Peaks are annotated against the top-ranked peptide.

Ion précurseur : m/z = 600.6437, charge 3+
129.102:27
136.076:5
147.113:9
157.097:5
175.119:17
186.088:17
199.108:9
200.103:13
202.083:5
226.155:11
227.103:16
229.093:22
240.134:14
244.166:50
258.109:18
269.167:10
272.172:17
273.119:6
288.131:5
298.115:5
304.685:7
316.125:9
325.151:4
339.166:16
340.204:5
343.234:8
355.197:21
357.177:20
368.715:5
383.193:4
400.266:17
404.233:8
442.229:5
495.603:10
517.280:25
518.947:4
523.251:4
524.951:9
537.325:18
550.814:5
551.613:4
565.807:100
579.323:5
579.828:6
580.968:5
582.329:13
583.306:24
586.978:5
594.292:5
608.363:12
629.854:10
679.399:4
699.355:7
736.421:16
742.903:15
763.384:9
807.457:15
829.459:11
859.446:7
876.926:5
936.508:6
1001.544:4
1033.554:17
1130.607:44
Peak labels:
- 175.12: y(1)
- 199.11: int. PE-CO
- 200.10: int. AGA
- 202.08: int. NS
- 226.16: int. KP
- 227.10: int. PE
- 229.09: b(2)
- 258.11: int. EAG
- 269.17: y(4)^2+
- 272.17: y(2)
- 288.13: a(3)
- 298.12: b(3)-H2O
- 304.69: y(5)^2+
- 316.13: b(3)
- 340.20: y(6)^2+
- 355.20: int. PEK
- 368.72: y(7)^2+
- 400.27: y(3)
- 404.23: y(8)^2+
- 442.23: int. SPEK
- 495.60: y(14)^3+
- 517.28: y(10)^2+
- 523.25: int. PPEAGA
- 537.33: y(4)
- 565.81: y(11)^2+
- 608.36: y(5)
- 629.85: y(12)^2+
- 679.40: y(6)
- 736.42: y(7)
- 742.90: y(14)^2+
- 807.46: y(8)
- 936.51: y(9)
- 1033.55: y(10)
- 1130.61: y(11)
Peptide call: (+43.01)-ANSPEKPPEAGAAHKPR [very high]
Modifications: carbamylation on the N-terminus
Precursor error: +1.0 ppm
Protein match: Leucine-rich repeat and WD repeat-containing protein 1 (LRWD1, Q9UFC0)
Residues: 210-226
Order taken from the database: A1-N2, P4-E5

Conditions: This one is from Homo sapiens. Conditions of this sample: clinical group: histologically normal; time: adult; material: CD4+ T cells; extract: basic reversed-phase peptide fractionation; method: basic reversed-phase fractionation, LTQ Orbitrap Elite; fraction: 05. Cleavage enzyme: trypsin. The fragmentation method was HCD.